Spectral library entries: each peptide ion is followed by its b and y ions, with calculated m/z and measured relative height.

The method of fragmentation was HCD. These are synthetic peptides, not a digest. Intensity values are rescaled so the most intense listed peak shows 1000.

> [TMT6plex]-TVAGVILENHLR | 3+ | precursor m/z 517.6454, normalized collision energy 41
175.119; 160 = y1
213.135; 20 = y3^2+
270.156; 10 = y4^2+
288.203; 70 = y2
331.218; 120 = b1
391.219; 30 = y6^2+
425.262; 70 = y3
430.286; 180 = b2
501.323; 220 = b3
539.305; 200 = y4
558.345; 1000 = b4
657.413; 530 = b5
668.347; 290 = y5
770.497; 110 = b6
781.432; 330 = y6
894.516; 100 = y7

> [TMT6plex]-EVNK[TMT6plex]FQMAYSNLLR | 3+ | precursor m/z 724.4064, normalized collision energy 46
175.119; 1000 = y1
288.203; 120 = y2
359.213; 910 = b1
401.287; 70 = y3
458.281; 240 = b2
465.295; 360 = b4^2+
515.330; 60 = y4
538.829; 220 = b5^2+
572.324; 220 = b3
602.362; 160 = y5
602.858; 550 = b6^2+
668.378; 300 = b7^2+
703.897; 240 = b8^2+
765.425; 80 = y6
785.429; 70 = b9^2+
828.945; 20 = b10^2+
836.462; 110 = y7
885.966; 20 = b11^2+
929.582; 10 = b4
967.503; 80 = y8
1095.562; 70 = y9
1242.630; 50 = y10

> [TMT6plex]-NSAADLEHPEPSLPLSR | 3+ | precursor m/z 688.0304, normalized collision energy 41
175.119; 120 = y1
262.151; 20 = y2
344.213; 90 = b1
385.232; 50 = y7^2+
431.245; 90 = b2
472.288; 230 = y4
502.282; 150 = b3
534.270; 90 = b8^2+
573.319; 140 = b4
585.372; 40 = y5
647.317; 30 = b10^2+
672.404; 70 = y6
688.346; 1000 = b5
769.457; 750 = y7
801.430; 320 = b6
898.499; 80 = y8
930.473; 500 = b7
995.552; 600 = y9
1067.532; 30 = b8
1132.611; 30 = y10

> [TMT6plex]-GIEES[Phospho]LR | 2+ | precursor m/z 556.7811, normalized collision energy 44
175.119; 1000 = y1
287.192; 200 = b1
288.203; 330 = y2
400.276; 230 = b2
529.318; 370 = b3
658.361; 140 = b4

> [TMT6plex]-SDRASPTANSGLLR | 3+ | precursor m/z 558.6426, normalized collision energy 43
175.119; 1000 = y1
288.203; 90 = y2
294.669; 310 = b3^2+
317.202; 90 = b1
330.187; 60 = b4^2+
373.703; 110 = b5^2+
401.287; 30 = y3
422.230; 20 = b6^2+
432.229; 350 = b2
458.309; 160 = y4
464.764; 40 = y9^2+
472.754; 150 = b7^2+
508.272; 190 = b8^2+
543.799; 10 = y11^2+
545.341; 240 = y5
565.294; 390 = b9^2+
588.330; 20 = b3
608.810; 280 = b10^2+
621.849; 180 = y12^2+
637.320; 790 = b11^2+
659.383; 290 = y6
679.363; 40 = y13^2+
693.862; 120 = b12^2+
730.421; 330 = y7
746.399; 20 = b5
750.404; 60 = b13^2+
831.468; 240 = y8
928.521; 320 = y9
944.500; 10 = b7
1015.537; 120 = b8
1086.590; 80 = y11
1129.580; 20 = b9
1273.633; 50 = b11